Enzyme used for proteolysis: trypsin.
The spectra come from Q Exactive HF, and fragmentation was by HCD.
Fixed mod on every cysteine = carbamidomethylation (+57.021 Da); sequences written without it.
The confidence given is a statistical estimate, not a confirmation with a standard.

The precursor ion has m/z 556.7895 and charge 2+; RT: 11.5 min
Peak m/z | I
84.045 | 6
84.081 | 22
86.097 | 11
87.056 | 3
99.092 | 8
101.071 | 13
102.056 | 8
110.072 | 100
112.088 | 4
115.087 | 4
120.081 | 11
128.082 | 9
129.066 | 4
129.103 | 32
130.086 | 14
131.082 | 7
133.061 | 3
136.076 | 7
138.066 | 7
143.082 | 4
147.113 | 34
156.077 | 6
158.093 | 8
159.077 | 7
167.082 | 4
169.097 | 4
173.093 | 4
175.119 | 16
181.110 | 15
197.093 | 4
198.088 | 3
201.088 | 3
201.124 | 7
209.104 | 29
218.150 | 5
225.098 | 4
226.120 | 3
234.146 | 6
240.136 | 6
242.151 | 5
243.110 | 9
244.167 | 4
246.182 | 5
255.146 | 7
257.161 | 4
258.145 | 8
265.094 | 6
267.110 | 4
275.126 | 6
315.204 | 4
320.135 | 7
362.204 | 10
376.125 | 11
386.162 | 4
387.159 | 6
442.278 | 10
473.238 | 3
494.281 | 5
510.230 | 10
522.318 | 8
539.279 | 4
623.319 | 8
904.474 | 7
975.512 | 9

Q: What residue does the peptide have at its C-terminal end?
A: K, lysine.

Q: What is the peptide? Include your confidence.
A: HAETALQSQK, probability 99%

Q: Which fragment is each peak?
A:
immonium H: 110.072
y1: 147.113
y1-H2O: 129.103
b2: 209.104
immonium K-NH3: 84.081
a2: 181.110
y1-NH3: 130.086
immonium Q: 101.071
immonium L/I: 86.097
b5: 510.230
y3: 362.204
y9: 975.512
immonium E: 102.056
y2-NH3: 258.145
b6: 623.319
y8: 904.474
b3-H2O: 320.135
immonium E-H2O: 84.045
int(LQ): 242.151
int(TA): 173.093
y2-H2O: 257.161
int(AE): 201.088
y4-NH3: 473.238

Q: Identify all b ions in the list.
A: b2, b5 and b6.

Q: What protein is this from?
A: Sulfatase domain-containing protein (CELE_Y41E3.1, O62436, Caenorhabditis elegans), residues 75 to 84.

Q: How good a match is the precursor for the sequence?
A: The calculated m/z is 556.7884, so the error is +2.0 ppm.

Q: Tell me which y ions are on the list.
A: y1, y3, y8 and y9.